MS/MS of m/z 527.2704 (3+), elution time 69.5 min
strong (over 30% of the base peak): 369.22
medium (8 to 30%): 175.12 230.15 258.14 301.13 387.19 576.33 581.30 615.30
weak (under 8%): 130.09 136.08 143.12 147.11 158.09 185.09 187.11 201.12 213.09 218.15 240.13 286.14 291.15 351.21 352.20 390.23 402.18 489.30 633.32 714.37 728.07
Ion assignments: 175.12 [y1 +R], 369.22 [y3 +PP], 581.30 [y5 +PD], 291.15 [y5^2], 258.14 [b2 +(+57.02)-TV], 387.19 [b3 +E], 615.30 [b5 +LD], 714.37 [b6 +V], 158.09 [y1-NH3], 351.21 [y3-H2O], 352.20 [y3-NH3], 240.13 [b2-H2O], 230.15 [a2], 185.09 [PD-CO internal], 213.09 [PD internal], 286.14 [DVA internal]
Proposed peptide: (+57.02)-TVELDVADVPDPPR (0.70); or something else (0.30)

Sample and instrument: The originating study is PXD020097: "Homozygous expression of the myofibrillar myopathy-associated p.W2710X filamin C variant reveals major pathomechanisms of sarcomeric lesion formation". In terms of species, the sample is from Mus musculus. Sample details: material: soleus muscle fiber sarcoplasm, laser-microdissected; extract: tryptic digest. Enzyme: trypsin. Spectra from Q Exactive.